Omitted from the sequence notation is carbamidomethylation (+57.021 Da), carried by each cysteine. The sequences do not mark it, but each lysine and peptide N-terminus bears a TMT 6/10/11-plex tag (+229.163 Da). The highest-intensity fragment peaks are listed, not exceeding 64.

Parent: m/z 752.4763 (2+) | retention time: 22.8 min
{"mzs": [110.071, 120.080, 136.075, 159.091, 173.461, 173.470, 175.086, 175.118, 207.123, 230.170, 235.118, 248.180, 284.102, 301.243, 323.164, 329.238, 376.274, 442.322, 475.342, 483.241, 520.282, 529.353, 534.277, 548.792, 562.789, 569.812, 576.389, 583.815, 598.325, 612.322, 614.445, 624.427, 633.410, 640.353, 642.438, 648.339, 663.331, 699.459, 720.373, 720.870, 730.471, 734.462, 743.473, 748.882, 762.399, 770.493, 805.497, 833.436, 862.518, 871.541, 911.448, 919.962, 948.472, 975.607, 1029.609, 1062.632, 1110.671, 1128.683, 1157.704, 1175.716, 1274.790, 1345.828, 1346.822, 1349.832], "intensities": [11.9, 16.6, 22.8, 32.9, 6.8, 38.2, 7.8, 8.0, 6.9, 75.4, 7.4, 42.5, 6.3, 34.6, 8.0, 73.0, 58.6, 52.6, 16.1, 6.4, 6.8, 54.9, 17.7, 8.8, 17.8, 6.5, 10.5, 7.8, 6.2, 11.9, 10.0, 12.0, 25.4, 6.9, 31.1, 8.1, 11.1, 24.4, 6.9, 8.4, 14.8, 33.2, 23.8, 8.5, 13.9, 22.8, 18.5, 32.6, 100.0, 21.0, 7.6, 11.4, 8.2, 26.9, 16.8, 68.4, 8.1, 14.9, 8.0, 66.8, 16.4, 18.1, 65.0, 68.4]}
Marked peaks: y1 +K = 376.274, y2 +V = 475.342, y3 +T = 576.389, y4 +G = 633.410, y5 +T = 734.462, y6 +A = 805.497, y7 +G = 862.518, y8 +I = 975.607, y9 +S = 1062.632, y10 +L = 1175.716, b1 +V = 329.238, b2 +L = 442.322, b3 +S = 529.353, b4 +I = 642.438, b5 +G = 699.459, b6 +A = 770.493, b7 +T = 871.541, b9 +GT = 1029.609, b10 +V = 1128.683, y10-H2O = 1157.704, b4-H2O = 624.427, b10-H2O = 1110.671, a1 = 301.243, a4 = 614.445, prec-H2O(2+) = 743.473, cleaved tag = 230.170
Possible identities:
- VLSIGATGTVK, probability 0.99
Modifications: only the fixed ones
Chemical formula: C62[13C]8H124N14[15N]2O19
Explained intensity: 60%
From protein: Elongation factor 1-alpha (CTHT_0042620, G0SAK6)
Taxon: Chaetomium thermophilum

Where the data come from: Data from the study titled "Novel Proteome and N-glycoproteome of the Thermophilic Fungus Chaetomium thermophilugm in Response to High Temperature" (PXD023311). organism=Thermochaetoides thermophila. The sample: strain: CGMCC 3.17990; material: mycelium; medium: CCM medium; time: 3 days growth; temperature: 30, 50 and 55 °C mixed in one TMT set; fraction: 9. The peptides come from proteins digested with trypsin. The mass spectrometer used was Q Exactive Plus, with HCD as the fragmentation method.